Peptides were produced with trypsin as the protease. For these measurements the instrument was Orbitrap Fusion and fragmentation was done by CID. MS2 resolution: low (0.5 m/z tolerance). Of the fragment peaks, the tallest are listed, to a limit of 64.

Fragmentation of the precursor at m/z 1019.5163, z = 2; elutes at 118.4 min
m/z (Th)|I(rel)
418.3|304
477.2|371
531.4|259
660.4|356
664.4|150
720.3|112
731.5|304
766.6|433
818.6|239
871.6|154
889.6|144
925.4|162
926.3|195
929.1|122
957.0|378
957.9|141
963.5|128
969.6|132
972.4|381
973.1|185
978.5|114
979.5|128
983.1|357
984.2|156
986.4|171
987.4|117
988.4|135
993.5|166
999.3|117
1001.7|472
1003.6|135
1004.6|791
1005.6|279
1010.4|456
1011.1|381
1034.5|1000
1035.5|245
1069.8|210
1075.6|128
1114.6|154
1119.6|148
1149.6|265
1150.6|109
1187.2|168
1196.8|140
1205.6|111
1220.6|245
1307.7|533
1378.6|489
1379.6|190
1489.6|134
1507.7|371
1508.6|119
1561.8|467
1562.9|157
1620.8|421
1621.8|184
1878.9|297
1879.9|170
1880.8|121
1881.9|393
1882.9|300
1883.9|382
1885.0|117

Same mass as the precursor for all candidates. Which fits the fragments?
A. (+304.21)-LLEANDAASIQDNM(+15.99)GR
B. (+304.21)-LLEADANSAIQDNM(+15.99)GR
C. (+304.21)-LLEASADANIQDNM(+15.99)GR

C, sequence (+304.21)-LLEASADANIQDNM(+15.99)GR. Ion matches (b and y): 8 for A, 8 for B and 16 for C.

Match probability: 99%
Matched peaks: b1 = 418.3; b2 = 531.4; b3 = 660.4; b4 = 731.5; b5 = 818.6; b6-H2O = 871.6; b6 = 889.6; y8 = 963.5; b7 = 1004.6; b7 13C = 1005.6; prec-H2O^2 = 1010.4; y9 = 1034.5; y9 13C = 1035.5; b8 = 1075.6; y10 = 1149.6; y10 13C = 1150.6; y11 = 1220.6; y12 = 1307.7; y13 = 1378.6; y13 13C = 1379.6; y14-H2O = 1489.6; y14 = 1507.7; y14 13C = 1508.6; y15 = 1620.8; y15 13C = 1621.8